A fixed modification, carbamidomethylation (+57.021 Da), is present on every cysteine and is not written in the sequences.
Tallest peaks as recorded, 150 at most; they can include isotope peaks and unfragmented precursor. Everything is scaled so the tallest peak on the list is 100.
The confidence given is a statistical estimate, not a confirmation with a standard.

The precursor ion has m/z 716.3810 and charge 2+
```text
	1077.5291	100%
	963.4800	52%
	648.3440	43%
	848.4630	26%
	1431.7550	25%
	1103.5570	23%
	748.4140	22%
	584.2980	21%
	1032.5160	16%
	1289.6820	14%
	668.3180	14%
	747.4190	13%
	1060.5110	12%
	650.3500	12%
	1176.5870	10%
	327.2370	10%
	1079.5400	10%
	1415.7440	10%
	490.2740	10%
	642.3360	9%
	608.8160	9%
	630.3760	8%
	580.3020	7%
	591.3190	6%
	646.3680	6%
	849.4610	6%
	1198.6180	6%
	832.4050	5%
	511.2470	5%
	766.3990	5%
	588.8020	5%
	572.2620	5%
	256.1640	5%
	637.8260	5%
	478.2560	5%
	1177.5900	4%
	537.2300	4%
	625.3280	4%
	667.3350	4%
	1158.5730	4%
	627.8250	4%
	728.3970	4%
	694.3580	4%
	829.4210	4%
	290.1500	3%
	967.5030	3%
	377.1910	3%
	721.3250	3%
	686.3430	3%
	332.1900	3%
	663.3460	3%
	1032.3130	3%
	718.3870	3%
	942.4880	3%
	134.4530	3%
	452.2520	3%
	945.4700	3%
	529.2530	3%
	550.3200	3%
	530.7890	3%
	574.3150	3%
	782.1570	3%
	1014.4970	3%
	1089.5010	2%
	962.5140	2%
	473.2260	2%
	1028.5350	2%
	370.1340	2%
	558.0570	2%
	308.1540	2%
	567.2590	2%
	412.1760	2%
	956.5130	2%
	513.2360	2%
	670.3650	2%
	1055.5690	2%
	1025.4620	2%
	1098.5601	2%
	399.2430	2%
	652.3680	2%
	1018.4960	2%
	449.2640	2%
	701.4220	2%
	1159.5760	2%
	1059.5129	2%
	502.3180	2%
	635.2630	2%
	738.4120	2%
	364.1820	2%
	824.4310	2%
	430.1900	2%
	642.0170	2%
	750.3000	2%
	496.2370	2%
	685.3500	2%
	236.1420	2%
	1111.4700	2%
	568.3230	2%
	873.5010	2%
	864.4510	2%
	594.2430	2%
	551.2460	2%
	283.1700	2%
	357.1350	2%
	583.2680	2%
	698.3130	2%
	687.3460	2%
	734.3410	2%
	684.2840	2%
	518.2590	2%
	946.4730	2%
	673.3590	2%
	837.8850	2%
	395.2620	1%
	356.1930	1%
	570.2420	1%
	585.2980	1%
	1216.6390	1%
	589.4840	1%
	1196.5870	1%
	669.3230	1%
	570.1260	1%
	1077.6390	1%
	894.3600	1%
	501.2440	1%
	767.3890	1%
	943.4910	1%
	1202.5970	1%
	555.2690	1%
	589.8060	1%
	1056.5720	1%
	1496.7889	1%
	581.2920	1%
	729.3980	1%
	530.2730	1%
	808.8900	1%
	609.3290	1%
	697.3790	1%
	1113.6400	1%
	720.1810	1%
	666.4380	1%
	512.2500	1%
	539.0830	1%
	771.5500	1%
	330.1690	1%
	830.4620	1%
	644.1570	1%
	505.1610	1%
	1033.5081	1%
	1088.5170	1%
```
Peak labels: 377.1910 y3 +MAR | 490.2740 y4 +L | 591.3190 y5 +T | 648.3440 y6 +G | 747.4190 y7 +V | 848.4630 y8 +T | 963.4800 y9 +D | 1077.5291 y10 +N | 1176.5870 y11 +V | 588.8020 y11^2+ | 1289.6820 y12 +L | 256.1640 b3 +AAL | 584.2980 b6 +VND | 685.3500 b7 +T | 942.4880 b10 +VGT | 1055.5690 b11 +L | 830.4620 y8-H2O | 945.4700 y9-H2O | 1059.5129 y10-H2O | 1060.5110 y10-NH3 | 530.2730 y10-H2O^2+ | 1158.5730 y11-H2O | 580.3020 y11-NH3^2+ | 452.2520 b5-NH3 | 667.3350 b7-H2O | 668.3180 b7-NH3 | 766.3990 b8-H2O | 767.3890 b8-NH3 | 1431.7550 precursor | 430.1900 internal VNDT | 585.2980 b6 iso1 | 669.3230 b7-NH3 iso1 | 849.4610 y8 iso1 | 943.4910 b10 iso1 | 946.4730 y9-H2O iso1 | 1056.5720 b11 iso1 | 1159.5760 y11-H2O iso1 | 1177.5900 y11 iso1
Candidate: AALVNDTVGTLMAR [confident]
PTMs: none; Chemical formula: C60H106N18O20S; Monoisotopic mass: 1430.7551 Da; Precursor error: -5.4 ppm; Matched intensity: 55%; Bond coverage: 10 of 13; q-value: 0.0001; Protein: glucokinase (PDIGIT_LOCUS12533, A0A9W4UNE0); Taxon: Periconia digitata; Specificity: one end was not made by the enzyme; Order not shown by the fragments: M12-R14

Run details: This one is from Periconia digitata. Sample conditions: strain: Y3 (CNCM I-4278); material: mycelium. Digest: trypsin. The data come from timsTOF Pro.